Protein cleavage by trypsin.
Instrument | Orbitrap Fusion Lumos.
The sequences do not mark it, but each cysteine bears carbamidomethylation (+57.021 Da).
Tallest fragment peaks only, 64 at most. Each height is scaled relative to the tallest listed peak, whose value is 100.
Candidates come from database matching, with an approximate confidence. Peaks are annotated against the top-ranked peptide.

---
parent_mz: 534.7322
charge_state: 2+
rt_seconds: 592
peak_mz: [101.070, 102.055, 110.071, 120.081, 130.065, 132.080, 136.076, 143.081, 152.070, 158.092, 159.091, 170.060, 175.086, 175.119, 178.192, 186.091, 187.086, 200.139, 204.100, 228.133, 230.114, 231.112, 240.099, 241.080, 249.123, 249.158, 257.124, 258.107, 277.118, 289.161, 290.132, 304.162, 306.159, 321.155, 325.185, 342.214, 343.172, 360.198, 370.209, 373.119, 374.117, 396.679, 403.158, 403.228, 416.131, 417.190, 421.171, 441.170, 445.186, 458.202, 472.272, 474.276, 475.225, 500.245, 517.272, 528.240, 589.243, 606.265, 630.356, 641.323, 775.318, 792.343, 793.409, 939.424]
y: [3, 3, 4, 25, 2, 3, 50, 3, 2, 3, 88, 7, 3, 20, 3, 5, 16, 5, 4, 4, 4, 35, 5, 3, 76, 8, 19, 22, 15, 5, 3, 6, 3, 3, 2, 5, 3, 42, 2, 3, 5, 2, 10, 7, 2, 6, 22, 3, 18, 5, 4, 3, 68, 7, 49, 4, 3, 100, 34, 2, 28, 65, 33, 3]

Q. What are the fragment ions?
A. 102.055 -> a1 | 120.081 -> imm(F) | 158.092 -> y1-NH3 | 159.091 -> imm(W) | 175.119 -> y1 | 249.123 -> a2 | 277.118 -> b2 | 289.161 -> y2 | 343.172 -> y3-NH3 | 360.198 -> y3 | 396.679 -> y6^2 | 445.186 -> b3-H2O | 458.202 -> y4-NH3 | 475.225 -> y4 | 589.243 -> y5-NH3 | 606.265 -> y5 | 775.318 -> y6-NH3 | 792.343 -> y6

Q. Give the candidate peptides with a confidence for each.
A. EFWMDANR
Confidence in the match: 0.99
Could also be: none in contention

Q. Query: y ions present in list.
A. y1, y2, y3, y4, y5 and y6.

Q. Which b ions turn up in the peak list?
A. b2.

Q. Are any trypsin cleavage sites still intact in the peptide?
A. No, none.

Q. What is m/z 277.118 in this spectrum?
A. m/z: 277.118 | Ion: b2 | Description: the first 2 residues (EF), charge 1+